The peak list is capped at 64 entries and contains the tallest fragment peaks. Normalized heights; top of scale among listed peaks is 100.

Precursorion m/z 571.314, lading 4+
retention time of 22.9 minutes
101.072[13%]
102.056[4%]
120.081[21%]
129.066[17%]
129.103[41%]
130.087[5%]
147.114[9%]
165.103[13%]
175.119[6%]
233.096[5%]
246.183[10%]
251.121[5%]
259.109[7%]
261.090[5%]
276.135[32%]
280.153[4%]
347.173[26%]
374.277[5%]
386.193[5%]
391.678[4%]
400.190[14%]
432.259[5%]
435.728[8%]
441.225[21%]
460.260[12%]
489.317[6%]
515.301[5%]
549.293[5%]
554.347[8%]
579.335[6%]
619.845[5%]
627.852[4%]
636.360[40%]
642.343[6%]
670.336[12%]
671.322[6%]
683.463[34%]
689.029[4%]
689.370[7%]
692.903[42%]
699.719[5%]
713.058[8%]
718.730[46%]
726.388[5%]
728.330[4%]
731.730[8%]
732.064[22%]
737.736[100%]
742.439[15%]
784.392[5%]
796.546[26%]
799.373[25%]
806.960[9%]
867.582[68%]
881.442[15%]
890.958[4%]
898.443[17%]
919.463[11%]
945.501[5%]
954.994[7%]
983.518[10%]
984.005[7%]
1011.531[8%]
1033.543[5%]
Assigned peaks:
147.114	y1 +K
246.183	y2 +V
374.277	y3 +K
579.335	y10(2+)
636.360	y11(2+) +N
692.903	y12(2+) +L
742.439	y13(2+) +V
806.960	y14(2+) +E
699.719	y18(3+)
718.730	y19(3+) +G
737.736	y20(3+) +G
129.066	b2 +AG
670.336	b7
799.373	b8 +E
400.190	b8(2+)
898.443	b9 +V
1011.531	b10 +L
954.994	b18(2+)
129.103	y1-H2O
130.087	y1-NH3
627.852	y11-NH3(2+)
391.678	b8-NH3(2+)
101.072	a2
102.056	imm. E
Top hit: AGGERAQEVLNQAREEAVKVK - high
PTMs: none | Molecular formula: C95H164N32O33 | Theoretical neutral mass: 2281.2139 Da | Cleavages seen: 11 of 20 | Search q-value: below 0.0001 | Protein: ATP synthase subunit b (atpF, A0A8S0X330) | Location: 84-104 | Order not shown by the fragments: E4-Q7, Q12-V18

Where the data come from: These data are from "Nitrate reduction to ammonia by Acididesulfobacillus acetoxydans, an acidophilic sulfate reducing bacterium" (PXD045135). The sample was sourced from Acididesulfobacillus acetoxydans. Sample conditions: strain: DSM 29876; material: cells; medium: anoxic basal medium with glycerol and yeast extract; time: mid-exponential phase; treatment: sulfate as electron acceptor (20 mM sulfate). The enzyme used for digestion was trypsin. Instrument and fragmentation method: Orbitrap Exploris 480, HCD.